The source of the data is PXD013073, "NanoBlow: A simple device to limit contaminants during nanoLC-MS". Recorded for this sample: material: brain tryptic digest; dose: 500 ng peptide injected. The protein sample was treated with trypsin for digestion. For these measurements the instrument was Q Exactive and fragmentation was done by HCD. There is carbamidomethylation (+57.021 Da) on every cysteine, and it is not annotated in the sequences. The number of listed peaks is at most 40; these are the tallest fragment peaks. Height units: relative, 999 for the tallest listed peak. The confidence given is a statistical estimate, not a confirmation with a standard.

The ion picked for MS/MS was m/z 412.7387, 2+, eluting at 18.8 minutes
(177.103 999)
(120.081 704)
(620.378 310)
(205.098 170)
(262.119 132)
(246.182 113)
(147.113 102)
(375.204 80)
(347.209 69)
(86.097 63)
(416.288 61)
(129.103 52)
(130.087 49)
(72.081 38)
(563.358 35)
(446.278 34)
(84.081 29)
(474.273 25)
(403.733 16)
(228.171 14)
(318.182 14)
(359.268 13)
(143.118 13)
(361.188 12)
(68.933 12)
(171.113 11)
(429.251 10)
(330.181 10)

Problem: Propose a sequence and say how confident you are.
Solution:
1) GFGFGLVK	99%

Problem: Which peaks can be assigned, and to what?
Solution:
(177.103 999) a2+
(120.081 704) immonium F
(620.378 310) y6+
(205.098 170) b2+
(262.119 132) b3+
(246.182 113) y2+
(147.113 102) y1+
(375.204 80) int. GFGL
(347.209 69) unassigned
(86.097 63) immonium L/I
(416.288 61) y4+
(129.103 52) y1-H2O+
(130.087 49) y1-NH3+
(72.081 38) immonium V
(563.358 35) y5+
(446.278 34) unassigned
(84.081 29) immonium K-NH3
(474.273 25) unassigned
(403.733 16) precursor-H2O++
(228.171 14) y2-H2O+
(318.182 14) int. FGL
(359.268 13) y3+
(143.118 13) int. GL-CO
(361.188 12) unassigned
(68.933 12) unassigned
(171.113 11) int. GL
(429.251 10) unassigned
(330.181 10) unassigned

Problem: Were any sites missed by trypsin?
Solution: The peptide contains none.

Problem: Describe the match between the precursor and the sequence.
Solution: Calculated m/z: 412.7369; error: +4.4 ppm.

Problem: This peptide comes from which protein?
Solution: Non-selective voltage-gated ion channel VDAC2 (Vdac2, Q60930), residues 33 to 40.